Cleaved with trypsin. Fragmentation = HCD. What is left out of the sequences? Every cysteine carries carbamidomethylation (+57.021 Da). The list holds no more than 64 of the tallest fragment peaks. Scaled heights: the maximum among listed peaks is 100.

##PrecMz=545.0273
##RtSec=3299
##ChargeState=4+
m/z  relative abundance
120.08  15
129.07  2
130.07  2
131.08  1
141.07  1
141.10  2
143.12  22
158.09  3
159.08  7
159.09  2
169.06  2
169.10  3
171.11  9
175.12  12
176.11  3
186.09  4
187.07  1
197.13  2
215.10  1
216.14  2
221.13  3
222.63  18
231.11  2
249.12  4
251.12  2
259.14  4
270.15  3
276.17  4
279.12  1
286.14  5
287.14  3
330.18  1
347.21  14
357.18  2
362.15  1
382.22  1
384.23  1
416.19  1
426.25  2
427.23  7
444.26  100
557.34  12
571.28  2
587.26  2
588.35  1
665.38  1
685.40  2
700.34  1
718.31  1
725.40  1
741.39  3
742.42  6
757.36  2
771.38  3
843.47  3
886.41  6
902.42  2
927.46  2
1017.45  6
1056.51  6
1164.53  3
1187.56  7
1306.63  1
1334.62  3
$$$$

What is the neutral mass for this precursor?
2176.080 Da, calculated as (m/z − 1.00728) × 4.

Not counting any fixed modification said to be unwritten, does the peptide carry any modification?
Nope.

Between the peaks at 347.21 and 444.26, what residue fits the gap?
That is a gap of 97.05, so it matches proline (P) (residue mass 97.05).

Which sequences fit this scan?
AVDALDRWEMFTGQLPATR (99%)

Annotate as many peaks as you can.
mz,ion
175.12,y1
276.17,y2
347.21,y3
444.26,y4
222.63,y4^2
557.34,y5
685.40,y6
742.42,y7
843.47,y8
171.11,b2
286.14,b3
357.18,b4
741.39,b7
1056.51,b9
1187.56,b10
1334.62,b11
158.09,y1-NH3
259.14,y2-NH3
330.18,y3-NH3
426.25,y4-H2O
427.23,y4-NH3
725.40,y7-NH3
143.12,a2
1306.63,a11
131.08,int TG-CO
141.07,int TG-H2O
141.10,int PA-CO
159.08,int TG
169.10,int PA
186.09,int GQ
187.07,int DA
215.10,int VD
221.13,int FT-CO
231.11,int FT-H2O
249.12,int FT
251.12,int MF-CO
270.15,int PAT
279.12,int MF
287.14,int TGQ
587.26,int DRWE
120.08,imm(F)
159.09,imm(W)

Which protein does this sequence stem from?
Archaemetzincin-1 (AMZ1, Q400G9), residues 433 to 451.

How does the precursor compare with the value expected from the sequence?
The calculated value is m/z 545.0257, and the resulting error is +3.0 ppm.

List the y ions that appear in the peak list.
y1, y2, y3, y4, y5, y6, y7 and y8.